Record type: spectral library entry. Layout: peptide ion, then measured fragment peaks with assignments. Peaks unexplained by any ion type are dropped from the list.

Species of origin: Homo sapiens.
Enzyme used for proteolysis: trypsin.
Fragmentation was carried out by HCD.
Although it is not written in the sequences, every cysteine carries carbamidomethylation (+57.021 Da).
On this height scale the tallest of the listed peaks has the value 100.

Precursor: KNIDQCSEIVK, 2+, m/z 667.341
101.108 | 6% "a1"
129.102 | 100% "y1-H2O"
130.086 | 16% "y1-NH3"
147.112 | 29% "y1"
226.118 | 10% "b2-NH3"
243.145 | 4% "b2"
246.180 | 17% "y2"
356.227 | 5% "b3"
359.265 | 5% "y3"
471.257 | 6% "b4"
658.831 | 13% "parent-NH3^2"
735.366 | 4% "y6"
863.431 | 7% "y7"
958.394 | 3% "b8-NH3"
975.418 | 13% "b8"
978.450 | 11% "y8"
1088.498 | 10% "b9"
1091.541 | 12% "y9"
1187.567 | 4% "b10"
1188.563 | 4% "y10-NH3"
1205.582 | 11% "y10"
Chance of being right: 99%

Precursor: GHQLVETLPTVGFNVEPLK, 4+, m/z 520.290
120.082 | 50% "imm(F)"
129.103 | 12% "y1-H2O"
130.087 | 11% "y1-NH3"
147.113 | 26% "y1"
171.114 | 31% "int. PT-CO"
173.130 | 9% "int. TV-CO"
181.098 | 36% "int. PT-H2O"
183.150 | 13% "int. LP-CO"
195.090 | 21% "b2"
199.109 | 33% "int. PT"
201.125 | 9% "int. TV"
211.145 | 12% "int. LP"
229.120 | 7% "int. VE"
260.198 | 13% "y2"
280.167 | 21% "int. PTV-H2O"
298.177 | 6% "int. PTV"
305.136 | 7% "b3-H2O"
319.141 | 6% "int. GFN"
323.148 | 45% "b3"
339.240 | 6% "y3-H2O"
355.200 | 12% "int. PTVG"
357.251 | 100% "y3"
374.194 | 11% "b7-H2O^2"
383.200 | 6% "b7^2"
418.209 | 9% "int. VGFN"
436.232 | 46% "b4"
468.283 | 32% "y4-H2O"
486.296 | 28% "y4"
535.302 | 38% "b5"
585.364 | 20% "y5"
600.837 | 33% "y11^2"
616.311 | 11% "int. PTVGFN"
664.347 | 21% "b6"
682.374 | 6% "y6-NH3"
699.406 | 30% "y6"
765.390 | 46% "b7"
846.472 | 11% "y7"
860.467 | 19% "b8-H2O"
878.474 | 16% "b8"
886.464 | 6% "y8-NH3"
903.498 | 46% "y8"
1002.567 | 34% "y9"
1103.613 | 20% "y10"
1200.657 | 6% "y11"
Chance of being right: 99%

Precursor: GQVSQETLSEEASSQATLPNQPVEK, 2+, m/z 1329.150
186.087 | 4% "b2"
197.129 | 1% "int. PV"
212.101 | 1% "int. PN"
216.097 | 1% "int. SQ"
258.144 | 1% "y2-H2O"
276.154 | 5% "y2"
285.155 | 3% "b3"
326.170 | 3% "int. PVE"
340.161 | 6% "int. PNQ"
345.141 | 3% "int. SQE"
472.275 | 32% "y4"
536.281 | 1% "int. PNQPV"
582.325 | 3% "y5-H2O"
583.310 | 4% "y5-NH3"
612.267 | 1% "b6-NH3"
629.286 | 4% "b6"
665.321 | 6% "int. PNQPVE"
697.348 | 1% "y6-NH3"
712.321 | 3% "b7-H2O"
714.375 | 3% "y6"
793.414 | 4% "y7-H2O"
794.403 | 7% "y7-NH3"
811.427 | 100% "y7"
825.416 | 5% "b8-H2O"
826.405 | 6% "b8-NH3"
843.425 | 5% "b8"
912.445 | 3% "b9-H2O"
924.514 | 15% "y8"
930.459 | 3% "b9"
1025.563 | 12% "y9"
1096.596 | 11% "y10"
1188.531 | 1% "b11"
1224.644 | 3% "y11"
1236.618 | 3% "y23^2"
1259.567 | 3% "b12"
1311.689 | 10% "y12"
1398.723 | 12% "y13"
1469.755 | 9% "y14"
1598.792 | 6% "y15"
1727.846 | 5% "y16"
1814.864 | 14% "y17"
1828.834 | 4% "b18-H2O"
1846.857 | 4% "b18"
1927.956 | 4% "y18"
2028.996 | 2% "y19"
Chance of being right: 99%

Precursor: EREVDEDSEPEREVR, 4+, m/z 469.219
175.119 | 19% "y1"
189.087 | 5% "int. SE-CO"
199.072 | 8% "int. SE-H2O"
217.082 | 9% "int. SE"
227.066 | 6% "int. DE-H2O"
245.077 | 10% "int. DE"
268.142 | 10% "b2-H2O"
269.124 | 6% "b2-NH3"
274.187 | 42% "y2"
280.169 | 15% "y4^2"
286.151 | 12% "b2"
344.691 | 3% "y5^2"
384.212 | 3% "y6-H2O^2"
384.705 | 15% "y6-NH3^2"
387.201 | 9% "a3"
393.217 | 100% "y6^2"
397.183 | 18% "b3-H2O"
415.194 | 25% "b3"
448.729 | 7% "y7-H2O^2"
457.738 | 14% "y7^2"
486.267 | 11% "a4"
496.252 | 34% "b4-H2O"
501.254 | 93% "y8^2"
512.244 | 9% "int. EPER"
514.265 | 18% "b4"
549.762 | 10% "y9-H2O^2"
558.767 | 66% "y9^2"
611.278 | 25% "b5-H2O"
614.285 | 28% "y10-H2O^2"
623.286 | 22% "y10^2"
629.288 | 39% "b5"
671.350 | 3% "y5-NH3"
680.801 | 13% "y11^2"
740.322 | 7% "b6-H2O"
758.339 | 3% "b6"
768.403 | 13% "y6-NH3"
Chance of being right: 99%

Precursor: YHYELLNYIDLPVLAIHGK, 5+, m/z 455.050
70.065 | 30% "imm(P)"
72.081 | 8% "imm(V)"
84.045 | 1% "imm(E-H2O)"
84.081 | 3% "imm(K-NH3)"
86.096 | 100% "imm(L/I)"
87.055 | 4% "imm(N)"
88.039 | 3% "imm(D)"
102.055 | 2% "imm(E)"
110.071 | 7% "imm(H)"
129.102 | 3% "y1-H2O"
136.075 | 32% "imm(Y)"
169.132 | 17% "int. PV-CO"
195.087 | 2% "int. HG"
197.127 | 10% "int. PV"
201.122 | 8% "int. ID-CO"
204.133 | 3% "y2"
228.132 | 2% "int. LN"
229.117 | 4% "int. ID"
249.158 | 3% "int. YI-CO"
250.117 | 6% "int. NY-CO"
277.153 | 2% "int. YI"
278.111 | 3% "int. NY"
278.843 | 8% "y8^3"
301.127 | 7% "b2"
310.210 | 2% "int. LPV"
341.191 | 5% "y3"
381.247 | 2% "int. PVLA"
392.181 | 3% "int. YID"
417.760 | 14% "y8^2"
435.272 | 2% "int. LAIH"
464.190 | 3% "b3"
525.311 | 7% "y5"
593.228 | 7% "b4"
638.397 | 11% "y6"
706.314 | 8% "b5"
737.457 | 3% "y7"
819.398 | 3% "b6"
834.518 | 2% "y8"
933.448 | 3% "b7"
Chance of being right: 99%